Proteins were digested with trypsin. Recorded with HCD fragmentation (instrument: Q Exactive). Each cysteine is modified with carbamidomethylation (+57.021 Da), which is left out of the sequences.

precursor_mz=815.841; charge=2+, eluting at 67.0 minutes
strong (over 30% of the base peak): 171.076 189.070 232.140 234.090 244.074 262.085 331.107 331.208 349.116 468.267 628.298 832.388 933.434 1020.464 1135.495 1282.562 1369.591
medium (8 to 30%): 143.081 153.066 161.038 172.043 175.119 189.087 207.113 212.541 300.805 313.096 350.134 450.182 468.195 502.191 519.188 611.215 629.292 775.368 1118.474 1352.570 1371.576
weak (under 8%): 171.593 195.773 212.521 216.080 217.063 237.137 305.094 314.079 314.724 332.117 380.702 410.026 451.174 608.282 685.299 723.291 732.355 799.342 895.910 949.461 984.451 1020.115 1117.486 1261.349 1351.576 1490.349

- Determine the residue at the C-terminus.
  That is arginine (R).

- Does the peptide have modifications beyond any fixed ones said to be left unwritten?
  No, none to report.

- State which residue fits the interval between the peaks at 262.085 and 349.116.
  A gap of 87.031 fits serine (S), residue mass 87.032.

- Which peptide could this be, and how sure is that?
  CTSFDSTGFCHVGR (prob. 99%)

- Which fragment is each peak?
  171.08 int TS-H2O, 175.12 y1+, 189.09 int TS, 232.14 y2+, 234.09 a2+, 237.14 int HV, 244.07 b2-H2O+, 262.09 b2+, 331.11 b3-H2O+, 331.21 y3+, 349.12 b3+, 350.13 int SFD, 468.27 y4+, 611.22 b5+, 628.30 y5+, 685.30 y12++, 775.37 y6+, 832.39 y7+, 933.43 y8+, 1020.46 y9+, 1117.49 y10-H2O+, 1118.47 y10-NH3+, 1135.50 y10+, 1282.56 y11+, 1351.58 y12-H2O+, 1352.57 y12-NH3+, 1369.59 y12+

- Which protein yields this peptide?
  Urinary protein 2 (P81828), residues 27 to 40.

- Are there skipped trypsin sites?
  Count: 0.

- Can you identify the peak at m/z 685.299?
  m/z 685.299 is identified as y12++, representing the last 12 residues (SFDSTGFCHVGR), charge 2+.

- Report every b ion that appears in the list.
  b2, b3 and b5.